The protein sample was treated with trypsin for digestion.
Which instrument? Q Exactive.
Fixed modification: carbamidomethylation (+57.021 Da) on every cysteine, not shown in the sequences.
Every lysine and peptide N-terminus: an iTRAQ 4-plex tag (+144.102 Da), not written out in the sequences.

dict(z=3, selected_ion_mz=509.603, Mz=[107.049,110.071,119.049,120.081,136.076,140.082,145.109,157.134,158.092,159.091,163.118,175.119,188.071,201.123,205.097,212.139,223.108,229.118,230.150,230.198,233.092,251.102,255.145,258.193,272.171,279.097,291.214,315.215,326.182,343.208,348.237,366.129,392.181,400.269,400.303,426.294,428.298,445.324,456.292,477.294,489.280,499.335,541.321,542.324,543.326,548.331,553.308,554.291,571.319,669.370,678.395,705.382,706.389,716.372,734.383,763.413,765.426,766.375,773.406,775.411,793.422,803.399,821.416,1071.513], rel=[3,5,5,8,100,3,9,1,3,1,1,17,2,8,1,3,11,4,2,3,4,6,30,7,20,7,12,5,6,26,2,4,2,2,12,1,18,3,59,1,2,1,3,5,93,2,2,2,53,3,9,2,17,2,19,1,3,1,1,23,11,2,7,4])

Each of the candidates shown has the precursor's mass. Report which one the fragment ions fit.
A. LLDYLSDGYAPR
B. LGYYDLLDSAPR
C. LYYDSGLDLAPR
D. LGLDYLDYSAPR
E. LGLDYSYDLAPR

Choose E, LGLDYSYDLAPR. In terms of matched b and y ions, the counts are 4 for A, 5 for B, 7 for C, 9 for D and 14 for E.

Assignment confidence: very strong
Fragment assignments: 175.119 -> y1, 272.171 -> y2, 343.208 -> y3, 456.292 -> y4, 571.319 -> y5, 734.383 -> y6, 821.416 -> y7, 258.193 -> b1, 315.215 -> b2, 428.298 -> b3, 543.326 -> b4, 706.389 -> b5, 793.422 -> b6, 1071.513 -> b8, 158.092 -> y1-NH3, 255.145 -> y2-NH3, 326.182 -> y3-NH3, 553.308 -> y5-H2O, 554.291 -> y5-NH3, 716.372 -> y6-H2O, 803.399 -> y7-H2O, 775.411 -> b6-H2O, 230.198 -> a1, 400.303 -> a3, 678.395 -> a5, 765.426 -> a6, 201.123 -> internal-LD-CO, 223.108 -> internal-YS-CO, 229.118 -> internal-LD, 233.092 -> internal-YS-H2O, 251.102 -> internal-YS, 279.097 -> internal-DY, 366.129 -> internal-DYS, 392.181 -> internal-LDY, 136.076 -> imm Y, 145.109 -> tag ion